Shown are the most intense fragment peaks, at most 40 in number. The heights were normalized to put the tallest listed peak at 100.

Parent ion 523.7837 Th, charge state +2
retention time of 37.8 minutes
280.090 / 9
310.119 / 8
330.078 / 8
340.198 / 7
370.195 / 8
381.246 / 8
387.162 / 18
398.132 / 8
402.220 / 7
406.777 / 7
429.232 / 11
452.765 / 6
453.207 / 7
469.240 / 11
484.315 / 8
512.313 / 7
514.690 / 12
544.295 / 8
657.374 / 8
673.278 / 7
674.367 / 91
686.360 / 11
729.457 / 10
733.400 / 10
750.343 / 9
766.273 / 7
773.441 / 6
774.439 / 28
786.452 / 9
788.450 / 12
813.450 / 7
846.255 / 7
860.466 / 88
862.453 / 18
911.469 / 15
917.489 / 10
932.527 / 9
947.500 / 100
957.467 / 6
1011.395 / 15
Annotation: 674.367 y6+; 686.360 b7+; 773.441 y7+; 860.466 y8+; 947.500 y9+
Candidate: VSSVAELVDK
Posterior probability: 0.99
Modified residues: none
Theoretical neutral mass: 1045.5655 Da
Error: -12.1 ppm
Bonds covered: 5 of 9
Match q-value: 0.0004
Observed mass: 1045.553 Da

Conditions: Digestion of the proteins employed trypsin. Which instrument? timsTOF Pro.